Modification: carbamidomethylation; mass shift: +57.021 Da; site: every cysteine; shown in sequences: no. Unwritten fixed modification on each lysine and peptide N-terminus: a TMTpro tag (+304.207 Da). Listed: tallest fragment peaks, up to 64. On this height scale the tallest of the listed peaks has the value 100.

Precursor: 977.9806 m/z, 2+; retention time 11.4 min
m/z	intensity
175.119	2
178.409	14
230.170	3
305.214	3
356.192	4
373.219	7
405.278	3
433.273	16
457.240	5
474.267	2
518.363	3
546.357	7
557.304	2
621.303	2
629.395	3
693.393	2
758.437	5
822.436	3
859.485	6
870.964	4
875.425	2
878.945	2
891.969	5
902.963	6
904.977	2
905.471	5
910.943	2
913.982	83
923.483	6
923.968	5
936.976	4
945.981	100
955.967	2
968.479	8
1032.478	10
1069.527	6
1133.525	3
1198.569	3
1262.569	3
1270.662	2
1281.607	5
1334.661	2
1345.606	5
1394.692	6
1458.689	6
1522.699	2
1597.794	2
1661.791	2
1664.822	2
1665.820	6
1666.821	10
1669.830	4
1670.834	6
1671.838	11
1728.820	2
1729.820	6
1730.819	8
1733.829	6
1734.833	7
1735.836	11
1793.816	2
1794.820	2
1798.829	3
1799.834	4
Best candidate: QLM(ox)ETPANEM(ox)TPTR - 0.99
Mods: oxidation on M3 and oxidation on M10
Molecular formula: C74[13C]7H136N20[15N]2O29S2
Calculated monoisotopic mass: 1953.9461 Da
Error: +0.3 ppm
Matched intensity: 50%
Protein match: Cytosol aminopeptidase (LAP3, P28838)
Location: 201-214
Protein's organism: Homo sapiens
Measured neutral mass: 1953.947 Da
Residues the ladder does not order: P6-E9, P12-T13
Peak labels:
* 945.981 = precursor-CH4SO^2
* 433.273 = b1
* 1032.478 = y9
* 968.479 = y9-CH4SO
* 546.357 = b2
* 373.219 = y3
* 1458.689 = y13-CH4SO
* 1069.527 = y10-CH4SO
* 923.483 = b5
* 859.485 = b5-CH4SO
* 457.240 = y4-NH3
* 1345.606 = y12-CH4SO
* 758.437 = b4-CH4SO
* 905.471 = b5-H2O
* 356.192 = y3-NH3
* 405.278 = a1
* 1133.525 = y10
* 518.363 = a2
* 1198.569 = y11-CH4SO
* 629.395 = b3-CH4SO
* 1262.569 = y11
* 305.214 = tag ion
* 822.436 = b4
* 175.119 = y1
* 621.303 = y5
* 557.304 = y5-CH4SO
* 474.267 = y4
* 1270.662 = b9-CH4SO
* 693.393 = b3
* 1334.661 = b9
* 1661.791 = b12-H2O
* 1522.699 = y13

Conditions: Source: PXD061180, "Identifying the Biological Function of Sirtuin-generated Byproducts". Organism of origin: Homo sapiens. Recorded for this sample: strain: HCT116; material: cell lysate; extract: soluble fraction after 48-58 °C heat gradient; multiplexed treatments: water control, O-acetyl-ADP-ribose, ADP-ribose, nicotinamide, NAD, AMP (1 mM each). For digestion, trypsin was used. Spectra from Orbitrap Fusion Lumos, fragmentation method HCD.